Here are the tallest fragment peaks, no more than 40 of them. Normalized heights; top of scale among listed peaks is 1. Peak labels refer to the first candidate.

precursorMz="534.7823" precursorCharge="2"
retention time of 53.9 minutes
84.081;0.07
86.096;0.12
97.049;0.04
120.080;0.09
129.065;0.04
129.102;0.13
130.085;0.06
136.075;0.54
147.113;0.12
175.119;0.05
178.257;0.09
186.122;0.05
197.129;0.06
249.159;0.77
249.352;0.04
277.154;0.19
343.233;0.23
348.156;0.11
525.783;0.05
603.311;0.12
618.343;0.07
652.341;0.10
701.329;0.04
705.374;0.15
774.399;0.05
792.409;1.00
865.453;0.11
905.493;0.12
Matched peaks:
  84.081 immonium K-NH3
  86.096 immonium L/I
  129.102 y1-H2O
  130.085 y1-NH3
  136.075 immonium Y
  147.113 y1
  197.129 internal PV
  249.159 a2
  277.154 b2
  343.233 y3
  618.343 y6
  705.374 y7
  774.399 y8-H2O
  792.409 y8
  905.493 y9
Top candidate: YLSSSSTPVK (prob. 99%)
Molecular formula: C47H77N11O17 | Matched intensity: 80% | Bonds covered: 6 of 9 | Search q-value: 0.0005 | Order not fixed by the main ion series: S5-T7, P8-V9

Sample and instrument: Sample details: organism: Saccharomyces cerevisiae. The peptides result from digestion with trypsin. The experiment used HCD for fragmentation.